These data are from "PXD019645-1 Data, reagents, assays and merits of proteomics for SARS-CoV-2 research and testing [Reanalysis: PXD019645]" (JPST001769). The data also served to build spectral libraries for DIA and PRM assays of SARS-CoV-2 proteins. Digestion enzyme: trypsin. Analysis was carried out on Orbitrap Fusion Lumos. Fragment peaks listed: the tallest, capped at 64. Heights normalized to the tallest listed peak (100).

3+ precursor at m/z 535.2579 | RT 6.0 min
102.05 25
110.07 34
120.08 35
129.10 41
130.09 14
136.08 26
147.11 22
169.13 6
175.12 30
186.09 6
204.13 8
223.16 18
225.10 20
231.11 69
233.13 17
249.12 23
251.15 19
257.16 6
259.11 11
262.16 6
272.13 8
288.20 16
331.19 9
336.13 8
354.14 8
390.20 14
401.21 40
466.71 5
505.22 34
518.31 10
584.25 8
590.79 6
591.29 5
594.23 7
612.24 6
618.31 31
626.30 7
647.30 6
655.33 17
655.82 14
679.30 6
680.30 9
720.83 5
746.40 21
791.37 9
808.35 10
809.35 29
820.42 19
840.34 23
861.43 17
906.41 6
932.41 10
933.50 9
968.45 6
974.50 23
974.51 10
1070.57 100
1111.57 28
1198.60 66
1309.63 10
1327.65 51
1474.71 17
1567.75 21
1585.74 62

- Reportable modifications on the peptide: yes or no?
  None.

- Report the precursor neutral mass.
  The m/z less the proton mass (1.00728), all multiplied by 3, is 1602.752 Da.

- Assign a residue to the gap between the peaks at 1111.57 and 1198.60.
  The match is serine (S): gap 87.03, residue mass 87.03.

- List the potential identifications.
  1. EFESHLDKLDNEK (firm, 99%)

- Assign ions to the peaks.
  y1: 147.11
y3: 390.20
y4: 505.22
y5: 618.31
y6: 746.40
y7: 861.43
y8: 974.51
y9: 1111.57
y10: 1198.60
y11: 1327.65
y12: 1474.71
y1-H2O: 129.10
y1-NH3: 130.09
y10-H2O++: 590.79
y10-NH3++: 591.29
y11-H2O: 1309.63
y11-H2O++: 655.33
y11-NH3++: 655.82
b2-H2O: 259.11
b5-H2O: 612.24
b7-H2O: 840.34
b8-H2O: 968.45
a1: 102.05
a2: 249.12
internal HL-CO: 223.16
internal SH: 225.10
internal HL: 251.15
internal ESH-H2O: 336.13
internal ESH: 354.14
imm H: 110.07
imm F: 120.08

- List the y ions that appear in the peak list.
  y1, y3, y4, y5, y6, y7, y8, y9, y10, y11 and y12.

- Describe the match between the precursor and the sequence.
  Compared with the calculated m/z (535.2581), the error amounts to -0.4 ppm.